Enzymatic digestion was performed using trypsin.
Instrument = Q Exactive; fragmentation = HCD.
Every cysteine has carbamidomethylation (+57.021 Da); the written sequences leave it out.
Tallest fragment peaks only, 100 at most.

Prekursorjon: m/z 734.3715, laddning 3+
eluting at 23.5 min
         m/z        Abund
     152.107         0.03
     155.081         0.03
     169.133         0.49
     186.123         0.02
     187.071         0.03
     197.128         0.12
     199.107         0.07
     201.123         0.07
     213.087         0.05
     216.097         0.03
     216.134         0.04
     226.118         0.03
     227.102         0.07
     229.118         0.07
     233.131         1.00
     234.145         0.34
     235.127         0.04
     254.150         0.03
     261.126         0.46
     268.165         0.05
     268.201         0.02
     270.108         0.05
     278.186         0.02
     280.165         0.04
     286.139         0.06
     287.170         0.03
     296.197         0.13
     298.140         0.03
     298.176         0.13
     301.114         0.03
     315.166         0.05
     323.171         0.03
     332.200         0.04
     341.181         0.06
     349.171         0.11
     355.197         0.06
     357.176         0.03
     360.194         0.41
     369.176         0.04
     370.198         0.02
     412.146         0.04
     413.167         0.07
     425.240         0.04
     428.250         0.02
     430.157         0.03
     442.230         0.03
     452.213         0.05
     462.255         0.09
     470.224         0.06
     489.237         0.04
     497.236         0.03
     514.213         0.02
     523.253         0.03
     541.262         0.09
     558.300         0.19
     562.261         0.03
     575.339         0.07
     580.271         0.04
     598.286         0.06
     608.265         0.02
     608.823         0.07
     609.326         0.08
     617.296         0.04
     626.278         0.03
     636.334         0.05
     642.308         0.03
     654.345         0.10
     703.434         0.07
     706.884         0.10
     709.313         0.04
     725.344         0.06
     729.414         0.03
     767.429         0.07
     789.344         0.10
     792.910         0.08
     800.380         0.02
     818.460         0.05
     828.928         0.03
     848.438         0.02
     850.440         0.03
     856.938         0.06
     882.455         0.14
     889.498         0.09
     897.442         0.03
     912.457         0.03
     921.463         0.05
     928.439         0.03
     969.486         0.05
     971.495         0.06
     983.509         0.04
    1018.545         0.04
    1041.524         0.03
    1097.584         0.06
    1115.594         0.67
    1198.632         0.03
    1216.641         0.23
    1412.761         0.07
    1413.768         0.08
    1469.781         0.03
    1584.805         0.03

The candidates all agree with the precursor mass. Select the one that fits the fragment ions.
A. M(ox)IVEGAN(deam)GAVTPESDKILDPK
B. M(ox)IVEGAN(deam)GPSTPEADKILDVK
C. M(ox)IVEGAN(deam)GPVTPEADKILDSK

It is C, M(ox)IVEGAN(deam)GPVTPEADKILDSK.

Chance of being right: 0.99
Labelled peaks: 155.08 = internal GP, 187.07 = internal EG, 197.13 = b2-CH4SO, 199.11 = internal TP, 201.12 = internal VT, 216.13 = y2-H2O, 227.10 = internal PE, 229.12 = internal VE, 233.13 = a2, 234.15 = y2, 254.15 = internal GPV, 261.13 = b2, 270.11 = internal N(deam)GP, 280.17 = internal PVT-H2O, 286.14 = internal VEG, 296.20 = b3-CH4SO, 298.14 = internal PEA, 298.18 = internal PVT, 301.11 = internal GAN(deam)G, 315.17 = internal ADK, 332.20 = a3, 349.17 = y3, 355.20 = internal GPVT, 357.18 = internal VEGA, 360.19 = b3, 369.18 = internal N(deam)GPV, 413.17 = internal PEAD, 425.24 = b4-CH4SO, 428.25 = internal ADKI, 462.26 = y4, 489.24 = b4, 541.26 = internal PEADK, 558.30 = y10^2, 575.34 = y5, 608.82 = y11^2, 609.33 = y11^2 iso1, 617.30 = b6, 654.35 = internal PEADKI, 703.43 = y6, 706.88 = y13^2, 725.34 = b8-CH4SO, 789.34 = b8, 792.91 = y15^2, 818.46 = y7, 856.94 = y17^2, 889.50 = y8, 912.46 = y18-H2O^2, 921.46 = y18^2, 1018.55 = y9, 1097.58 = y10-H2O, 1115.59 = y10, 1198.63 = y11-H2O, 1216.64 = y11, 1412.76 = y13, 1413.77 = y13 iso1, 1469.78 = y14, 1584.81 = y15